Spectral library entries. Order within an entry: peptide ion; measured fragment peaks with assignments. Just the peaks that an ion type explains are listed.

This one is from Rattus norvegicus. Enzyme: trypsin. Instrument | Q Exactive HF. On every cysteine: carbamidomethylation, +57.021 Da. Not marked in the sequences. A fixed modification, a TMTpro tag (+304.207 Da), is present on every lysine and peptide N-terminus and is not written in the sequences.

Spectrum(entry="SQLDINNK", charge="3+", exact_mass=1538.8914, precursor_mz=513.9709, masses=[201.1235,228.1344,229.1184,305.2146,392.2468,451.3202,492.3107,502.2950,520.3054,548.3370,565.3634,605.3942,616.3609,633.3893,662.3798,679.4064,731.3901,748.4163,775.4634,792.4896,861.5003,890.4905], heights=[8,2,6,19,16,24,6,11,58,4,21,4,6,15,16,20,3,100,3,2,5,2], ann=["int LD-CO","int IN","int LD","cleaved tag","b1+","y1+","a2+","b2-H2O+","b2+","y2-NH3+","y2+","a3+","b3-NH3+","b3+","y3-NH3+","y3+","b4-NH3+","b4+","y4-NH3+","y4+","b5+","y5-NH3+"])
Estimated probability: 99%

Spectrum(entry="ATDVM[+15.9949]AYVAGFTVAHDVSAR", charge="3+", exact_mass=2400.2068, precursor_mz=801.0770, masses=[110.0713,120.0809,136.0758,305.2146,432.2566,547.2839,592.3268,684.3434,691.3954,755.3797,774.4326,838.4306,845.4696,854.4485,909.4677,955.4969,1008.5329,1072.5319,1102.5657,1159.5865,1171.5996,1230.6244,1329.6930,1492.7557], heights=[13,11,60,9,19,11,33,24,78,33,13,100,27,21,91,32,12,29,21,69,12,87,35,10], ann=["immonium H","immonium F","immonium Y","cleaved tag","y4+","y5+","b3+","y6+","b4+","y7+","b5-CH4SO+","b5+","b6-CH4SO+","y8+","b6+","y9+","b7-CH4SO+","b7+","y10+","y11+","b8+","y12+","y13+","y14+"])
Estimated probability: 99%

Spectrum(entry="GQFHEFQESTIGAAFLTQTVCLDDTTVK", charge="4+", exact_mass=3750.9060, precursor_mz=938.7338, masses=[120.0809,451.3205,550.3892,651.4374,752.4852,774.4238,867.5123,903.4651,982.5390,1050.5338,1095.6234,1178.5927,1237.6388,1255.6549,1307.6360,1376.6569,1394.6686,1477.7061,1495.7162,1580.8058,1590.7894,1608.8005,1647.8098,1665.8217,1708.8630,1718.8445,1736.8584,1789.8822,1807.8956,1926.9724,1954.9648,2068.0486,2151.0864,2169.1016,2380.1929], heights=[21,51,27,21,15,11,11,16,22,14,9,21,5,17,36,13,18,59,27,6,39,23,10,72,6,6,77,8,100,7,35,11,7,12,13], ann=["immonium F","y1+","y2+","y3+","y4+","b4+","y5+","b5+","y6+","b6+","y7+","b7+","y8-H2O+","y8+","b8+","b9-H2O+","b9+","b10-H2O+","b10+","a11+","b11-H2O+","b11+","b12-H2O+","b12+","a13+","b13-H2O+","b13+","b14-H2O+","b14+","a15+","b15+","b16+","b17-H2O+","b17+","b19-H2O+"])
Estimated probability: 99%

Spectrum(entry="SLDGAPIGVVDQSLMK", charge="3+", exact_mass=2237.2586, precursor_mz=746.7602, masses=[268.1663,305.2148,392.2471,451.3206,582.3591,620.3568,677.3801,695.4440,720.4228,748.4102,1114.6418], heights=[7,8,3,31,18,6,14,10,22,100,3], ann=["int PIG","cleaved tag","b1+","y1+","y2+","b3+","b4+","y3+","a5+","b5+","b9+"])
Estimated probability: 99%

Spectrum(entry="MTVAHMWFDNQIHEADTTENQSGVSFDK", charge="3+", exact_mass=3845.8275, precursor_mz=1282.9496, masses=[110.0713,305.2147,436.2549,451.3203,537.3031,566.3474,636.3712,707.4086,713.4160,800.4481,816.4723,844.4671,956.5381,975.5080,1043.5704,1161.5886,1285.6716,1308.6584,1423.6827,1537.7275,1616.8149,1637.7892,1665.7834,1778.8679,1915.9279,2044.9706,2068.9741,2116.0071,2231.0359,2676.2168,2804.2793,3396.5264,3846.8345], heights=[12,13,16,48,16,15,23,42,20,50,11,50,27,38,34,24,18,16,39,26,13,16,88,45,27,39,23,18,34,12,12,11,100], ann=["immonium H","cleaved tag","b1+","y1+","b2+","y2+","b3+","b4+","y3+","y4+","a5+","b5+","y6+","b6+","y7+","b7+","y9+","b8+","b9+","b10+","y12+","a11+","b11+","b12+","b13+","b14+","y16+","b15+","b16+","b20+","b21+","b27+","parent+"])
Estimated probability: 99%